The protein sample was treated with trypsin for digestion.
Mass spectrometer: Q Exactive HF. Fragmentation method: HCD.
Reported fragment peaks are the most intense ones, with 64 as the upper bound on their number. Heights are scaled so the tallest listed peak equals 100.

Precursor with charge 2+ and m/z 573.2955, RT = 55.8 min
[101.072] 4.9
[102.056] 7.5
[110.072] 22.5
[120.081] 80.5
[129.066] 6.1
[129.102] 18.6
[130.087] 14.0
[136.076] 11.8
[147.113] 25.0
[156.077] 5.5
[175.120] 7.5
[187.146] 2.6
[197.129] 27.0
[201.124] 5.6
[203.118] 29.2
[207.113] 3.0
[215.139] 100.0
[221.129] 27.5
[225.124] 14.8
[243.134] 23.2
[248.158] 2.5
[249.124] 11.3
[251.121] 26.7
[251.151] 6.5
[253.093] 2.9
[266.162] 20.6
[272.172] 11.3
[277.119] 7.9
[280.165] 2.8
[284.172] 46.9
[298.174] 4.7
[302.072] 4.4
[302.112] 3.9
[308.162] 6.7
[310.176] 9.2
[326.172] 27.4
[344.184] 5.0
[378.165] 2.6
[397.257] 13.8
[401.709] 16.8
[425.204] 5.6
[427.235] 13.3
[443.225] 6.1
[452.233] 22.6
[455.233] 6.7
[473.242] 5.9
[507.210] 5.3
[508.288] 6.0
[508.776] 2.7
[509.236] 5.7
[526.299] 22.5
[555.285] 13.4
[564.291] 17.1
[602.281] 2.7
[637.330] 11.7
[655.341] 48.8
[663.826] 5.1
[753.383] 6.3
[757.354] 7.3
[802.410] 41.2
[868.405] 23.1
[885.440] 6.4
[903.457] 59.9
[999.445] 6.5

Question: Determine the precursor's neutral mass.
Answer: Mass (neutral) 1144.576 Da, computed as (m/z − 1.00728) × 2.

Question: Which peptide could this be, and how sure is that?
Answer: ELTFEEIHK
How sure: very strong, 99%
Also possible: none close

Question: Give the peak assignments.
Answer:
102.056 a1
110.072 immonium H
120.081 immonium F
129.102 y1-H2O
130.087 y1-NH3
147.113 y1
215.139 a2
221.129 internal TF-CO
225.124 b2-H2O
243.134 b2
249.124 internal TF
251.151 internal IH
266.162 y2-H2O
277.119 internal FE
284.172 y2
326.172 b3-H2O
344.184 b3
378.165 internal TFE
397.257 y3
401.709 y6++
443.225 y7-H2O++
452.233 y7++
473.242 b4-H2O
507.210 internal TFEE
508.288 y4-H2O
508.776 y8++
509.236 internal EEIH
526.299 y4
564.291 prec-H2O++
602.281 b5-H2O
637.330 y5-H2O
655.341 y5
802.410 y6
885.440 y7-H2O
903.457 y7

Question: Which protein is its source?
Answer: rRNA biogenesis protein RRP36 (At1g12650, Q8W1E4), residues 42 to 50; number of other genes with the same peptide: 1.

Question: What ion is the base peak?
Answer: Peak m/z 215.139 -> a2: the first 2 residues (EL), charge 1+, minus CO.